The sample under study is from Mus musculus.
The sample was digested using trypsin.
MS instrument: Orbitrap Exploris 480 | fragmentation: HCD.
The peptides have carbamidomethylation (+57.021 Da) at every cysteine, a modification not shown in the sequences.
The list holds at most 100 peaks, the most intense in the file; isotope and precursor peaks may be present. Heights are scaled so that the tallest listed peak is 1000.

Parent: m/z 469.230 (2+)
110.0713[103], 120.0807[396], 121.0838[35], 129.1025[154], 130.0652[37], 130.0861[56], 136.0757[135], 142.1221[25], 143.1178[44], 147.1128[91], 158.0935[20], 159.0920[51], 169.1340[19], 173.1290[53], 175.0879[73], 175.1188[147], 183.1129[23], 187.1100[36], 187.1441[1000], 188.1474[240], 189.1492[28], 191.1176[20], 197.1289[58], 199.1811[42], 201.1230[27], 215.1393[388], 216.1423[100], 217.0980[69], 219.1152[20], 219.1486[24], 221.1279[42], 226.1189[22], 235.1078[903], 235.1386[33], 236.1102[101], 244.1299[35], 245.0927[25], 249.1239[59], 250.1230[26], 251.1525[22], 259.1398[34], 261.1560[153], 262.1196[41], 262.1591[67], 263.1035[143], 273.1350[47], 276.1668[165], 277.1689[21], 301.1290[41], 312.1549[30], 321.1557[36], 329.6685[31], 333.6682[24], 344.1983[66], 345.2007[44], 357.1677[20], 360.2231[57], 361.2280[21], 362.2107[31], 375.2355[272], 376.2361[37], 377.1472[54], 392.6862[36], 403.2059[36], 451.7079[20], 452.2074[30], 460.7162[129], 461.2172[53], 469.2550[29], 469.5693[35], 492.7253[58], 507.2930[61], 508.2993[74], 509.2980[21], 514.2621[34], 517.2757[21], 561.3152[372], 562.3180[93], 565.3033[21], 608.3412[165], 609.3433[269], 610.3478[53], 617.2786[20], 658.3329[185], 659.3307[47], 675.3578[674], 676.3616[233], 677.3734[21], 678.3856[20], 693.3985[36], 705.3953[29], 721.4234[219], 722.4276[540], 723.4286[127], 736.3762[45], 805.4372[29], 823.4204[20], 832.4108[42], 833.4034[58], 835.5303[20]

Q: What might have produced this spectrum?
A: DFNWVTR - 98%

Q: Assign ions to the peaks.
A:
175.1188: y1
276.1668: y2
375.2355: y3
561.3152: y4
675.3578: y5
263.1035: b2
377.1472: b3
158.0935: y1-17
259.1398: y2-17
658.3329: y5-17
329.6685: y5-17^2
403.2059: y6-17^2
245.0927: b2-18
235.1078: a2
460.7162: parent-17^2
173.1290: int(VT-28)
183.1129: int(VT-18)
201.1230: int(VT)
262.1196: int(FN)
273.1350: int(NW-28)
301.1290: int(NW)
120.0807: Imm-F
159.0920: Imm-W
121.0838: Imm-F M+1
236.1102: a2 M+1
277.1689: y2 M+1
376.2361: y3 M+1
461.2172: parent-17^2 M+1
562.3180: y4 M+1
659.3307: y5-17 M+1
676.3616: y5 M+1

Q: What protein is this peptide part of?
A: Liprin-beta-1 (Ppfibp1, Q8C8U0), residues 679 to 685.